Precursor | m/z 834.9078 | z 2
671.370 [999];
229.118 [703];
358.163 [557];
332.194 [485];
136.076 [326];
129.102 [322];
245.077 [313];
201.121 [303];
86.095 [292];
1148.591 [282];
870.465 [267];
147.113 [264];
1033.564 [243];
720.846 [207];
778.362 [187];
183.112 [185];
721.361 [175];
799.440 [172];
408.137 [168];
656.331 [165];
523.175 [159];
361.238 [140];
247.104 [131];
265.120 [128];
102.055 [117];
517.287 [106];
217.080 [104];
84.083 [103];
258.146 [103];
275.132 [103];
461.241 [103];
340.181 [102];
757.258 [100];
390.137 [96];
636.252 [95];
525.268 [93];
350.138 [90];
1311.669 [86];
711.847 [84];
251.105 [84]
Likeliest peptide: IDEYDYAKPLEGQK
Conf.: 99%
PTMs: none
Molecular formula: C75H113N17O26
Theoretical neutral mass: 1667.8043 Da
From protein: Succinate dehydrogenase [ubiquinone] flavoprotein subunit, mitochondrial (408734, A0A7M7M0E1)
Species: Apis mellifera
Stretches of unproven order: Y6-K8, P9-L10, G12-Q13
Fragment assignments:
147.113 → y1
332.194 → y3
461.241 → y4
671.370 → y6
1033.564 → y9
517.287 → y9++
1148.591 → y10
1311.669 → y11
656.331 → y11++
720.846 → y12++
778.362 → y13++
229.118 → b2
358.163 → b3
636.252 → b5
129.102 → y1-H2O
258.146 → y2-NH3
711.847 → y12-H2O++
201.121 → a2
217.080 → int DE-CO
245.077 → int DE
340.181 → int PLE
350.138 → int DYA
408.137 → int DEY
525.268 → int PLEGQ
84.083 → K-NH3 immonium
86.095 → L/I immonium
102.055 → E immonium
136.076 → Y immonium

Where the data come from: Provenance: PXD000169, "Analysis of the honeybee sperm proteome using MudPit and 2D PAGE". Source species: Apis mellifera. Cleaved with trypsin.